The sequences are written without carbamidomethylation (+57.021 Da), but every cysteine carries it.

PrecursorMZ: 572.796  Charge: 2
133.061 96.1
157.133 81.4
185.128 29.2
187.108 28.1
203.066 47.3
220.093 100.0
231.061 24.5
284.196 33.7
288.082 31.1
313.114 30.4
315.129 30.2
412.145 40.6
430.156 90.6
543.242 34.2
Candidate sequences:
* DDGAAILVAVSN | 99%
PTMs: none; Theoretical neutral mass: 1143.5772 Da; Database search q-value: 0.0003; Observed mass: 1143.577 Da
Peaks accounted for: y1 at 133.061, y2 at 220.093, b2 at 231.061, b3 at 288.082, b5 at 430.156, b6 at 543.242, b5-18 at 412.145, a2 at 203.066, AI-28 internal at 157.133, AI internal at 185.128, VS internal at 187.108, LVA internal at 284.196, DGAA internal at 315.129

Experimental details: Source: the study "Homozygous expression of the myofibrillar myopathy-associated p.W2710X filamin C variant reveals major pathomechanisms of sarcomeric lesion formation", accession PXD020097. Sample: Mus musculus. The sample: material: soleus muscle fiber sarcoplasm, laser-microdissected; extract: tryptic digest. The proteins had been digested by trypsin. The data come from Q Exactive.